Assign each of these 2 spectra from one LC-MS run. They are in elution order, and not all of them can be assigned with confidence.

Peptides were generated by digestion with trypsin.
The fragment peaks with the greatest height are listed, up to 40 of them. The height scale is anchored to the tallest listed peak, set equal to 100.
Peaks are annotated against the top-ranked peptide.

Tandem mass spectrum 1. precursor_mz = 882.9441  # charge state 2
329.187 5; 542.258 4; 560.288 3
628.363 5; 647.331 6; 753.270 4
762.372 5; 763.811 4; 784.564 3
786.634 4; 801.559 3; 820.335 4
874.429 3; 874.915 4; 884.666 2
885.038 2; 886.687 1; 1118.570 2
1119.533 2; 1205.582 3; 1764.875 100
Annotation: y10+ at 1118.57, y11+ at 1205.58, b6+ at 560.29, b7+ at 647.33, prec-NH3++ at 874.43, prec+ at 1764.88
Possible identities:
* M[Oxidation]AKAAASSALEDLDLSR [toss-up, 55%]

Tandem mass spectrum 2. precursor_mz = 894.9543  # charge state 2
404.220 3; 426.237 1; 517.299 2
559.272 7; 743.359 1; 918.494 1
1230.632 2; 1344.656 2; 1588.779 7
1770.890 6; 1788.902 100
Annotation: y3+ at 404.22, y13+ at 1588.78, y6-NH3+ at 743.36
Possible identities:
* SLQQTEARDLENQEK [toss-up, 45%]
* DDALRTAGALMVERDR [long shot, 15%]
The fragments do not clearly separate these candidates.